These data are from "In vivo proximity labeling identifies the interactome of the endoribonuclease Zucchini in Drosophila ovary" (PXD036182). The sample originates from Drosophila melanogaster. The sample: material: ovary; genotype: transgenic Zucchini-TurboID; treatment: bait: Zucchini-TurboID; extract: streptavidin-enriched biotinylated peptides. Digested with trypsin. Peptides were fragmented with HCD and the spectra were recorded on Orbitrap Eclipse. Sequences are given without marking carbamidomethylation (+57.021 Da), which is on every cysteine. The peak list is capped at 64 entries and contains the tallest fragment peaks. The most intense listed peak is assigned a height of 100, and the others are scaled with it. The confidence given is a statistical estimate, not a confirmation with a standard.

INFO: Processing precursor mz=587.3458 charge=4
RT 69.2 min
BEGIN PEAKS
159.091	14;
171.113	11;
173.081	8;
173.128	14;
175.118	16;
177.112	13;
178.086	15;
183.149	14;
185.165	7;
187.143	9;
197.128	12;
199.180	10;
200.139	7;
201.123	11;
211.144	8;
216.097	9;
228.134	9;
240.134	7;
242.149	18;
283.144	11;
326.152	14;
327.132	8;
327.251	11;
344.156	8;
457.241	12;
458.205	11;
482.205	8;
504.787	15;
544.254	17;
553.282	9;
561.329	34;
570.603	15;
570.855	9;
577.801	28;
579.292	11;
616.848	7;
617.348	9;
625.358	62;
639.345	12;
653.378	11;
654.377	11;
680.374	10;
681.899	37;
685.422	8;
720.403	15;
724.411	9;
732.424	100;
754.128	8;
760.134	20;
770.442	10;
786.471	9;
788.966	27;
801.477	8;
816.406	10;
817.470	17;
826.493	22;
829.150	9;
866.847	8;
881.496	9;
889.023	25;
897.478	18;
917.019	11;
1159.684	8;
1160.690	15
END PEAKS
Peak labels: 175.118 y1 | 216.097 b2 | 327.132 b3-NH3 | 344.156 b3 | 457.241 b4 | 504.787 y8++ | 561.329 y9++ | 616.848 y10-NH3++ | 617.348 y10-NH3++ 13C | 625.358 y10++ | 639.345 b6-H2O | 681.899 y11++ | 732.424 y12++ | 770.442 b7 | 788.966 y13++ | 889.023 y15++
Top candidate: TNQIISLITLQILLAREHNR
Probability correct: 0.99
Elemental formula: C103H180N32O30 | Bond coverage: 11 of 19 | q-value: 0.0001 | Source protein: Chorion peroxidase (Pxt, Q9VEG6) | Location: 465-484 | Neutral mass: 2345.354 Da